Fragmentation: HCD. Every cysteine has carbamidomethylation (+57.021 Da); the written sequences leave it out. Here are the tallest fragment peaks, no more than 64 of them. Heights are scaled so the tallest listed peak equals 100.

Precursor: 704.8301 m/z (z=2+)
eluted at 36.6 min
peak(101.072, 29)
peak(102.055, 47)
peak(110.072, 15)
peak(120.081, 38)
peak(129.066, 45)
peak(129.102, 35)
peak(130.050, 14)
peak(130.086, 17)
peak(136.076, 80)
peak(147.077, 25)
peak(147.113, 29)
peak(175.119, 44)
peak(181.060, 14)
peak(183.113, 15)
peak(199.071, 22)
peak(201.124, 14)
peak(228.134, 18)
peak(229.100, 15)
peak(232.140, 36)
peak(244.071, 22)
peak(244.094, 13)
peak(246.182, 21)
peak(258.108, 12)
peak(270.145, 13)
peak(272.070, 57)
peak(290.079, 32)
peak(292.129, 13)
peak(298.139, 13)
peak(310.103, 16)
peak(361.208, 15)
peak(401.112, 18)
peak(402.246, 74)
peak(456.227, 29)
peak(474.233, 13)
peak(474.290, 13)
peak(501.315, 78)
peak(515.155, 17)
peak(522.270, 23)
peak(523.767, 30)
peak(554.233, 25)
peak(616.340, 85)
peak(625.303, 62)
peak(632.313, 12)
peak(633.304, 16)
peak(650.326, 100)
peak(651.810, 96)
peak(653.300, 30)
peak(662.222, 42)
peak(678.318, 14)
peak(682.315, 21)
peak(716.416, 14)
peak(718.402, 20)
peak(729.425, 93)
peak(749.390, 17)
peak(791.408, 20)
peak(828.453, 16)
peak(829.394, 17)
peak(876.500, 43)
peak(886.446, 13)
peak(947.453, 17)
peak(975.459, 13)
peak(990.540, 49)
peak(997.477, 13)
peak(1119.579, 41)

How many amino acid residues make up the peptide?
Residues: 12.

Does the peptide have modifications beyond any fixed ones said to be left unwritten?
No, there is none to report.

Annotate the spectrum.
mz,ion
175.119,y(1)
232.140,y(2)
402.246,y(4)
501.315,y(5)
616.340,y(6)
729.425,y(7)
876.500,y(8)
990.540,y(9)
1119.579,y(10)
290.079,b(2)
272.070,b(2)-H2O
401.112,b(3)-H2O
515.155,b(4)-H2O
662.222,b(5)-H2O
102.055,a(1)
228.134,int GLG
244.094,int EN
120.081,immonium F

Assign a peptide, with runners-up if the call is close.
ECENFLDVGLGR
Assignment confidence: 0.99